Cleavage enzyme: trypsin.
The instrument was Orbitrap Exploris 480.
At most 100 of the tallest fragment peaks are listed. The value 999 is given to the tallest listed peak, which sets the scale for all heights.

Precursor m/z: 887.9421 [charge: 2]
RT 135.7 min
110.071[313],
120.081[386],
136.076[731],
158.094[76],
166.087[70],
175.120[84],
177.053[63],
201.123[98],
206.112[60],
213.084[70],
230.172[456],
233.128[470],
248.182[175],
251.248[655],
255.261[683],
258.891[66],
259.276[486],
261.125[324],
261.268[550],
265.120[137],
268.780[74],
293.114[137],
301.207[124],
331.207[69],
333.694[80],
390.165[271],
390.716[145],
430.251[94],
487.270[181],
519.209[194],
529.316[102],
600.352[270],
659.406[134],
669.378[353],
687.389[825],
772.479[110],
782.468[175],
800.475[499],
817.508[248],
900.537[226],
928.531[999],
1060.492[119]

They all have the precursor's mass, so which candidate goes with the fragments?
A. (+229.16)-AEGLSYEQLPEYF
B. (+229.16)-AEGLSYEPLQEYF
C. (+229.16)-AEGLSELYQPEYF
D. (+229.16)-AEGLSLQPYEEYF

D fits best.

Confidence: almost certain, 99%
Peak assignments:
y1+: 166.087
b1+: 301.207
b2+: 430.251
b3+: 487.270
b4+: 600.352
b5+: 687.389
b6+: 800.475
b7+: 928.531
b5-H2O+: 669.378
b6-H2O+: 782.468
a6+: 772.479
a7+: 900.537
LS internal: 201.123
PY-CO internal: 233.128
PY internal: 261.125
YE-CO internal: 265.120
YE internal: 293.114
PYE internal: 390.165
PYEE internal: 519.209
immonium F: 120.081
immonium Y: 136.076
cleaved tag: 230.172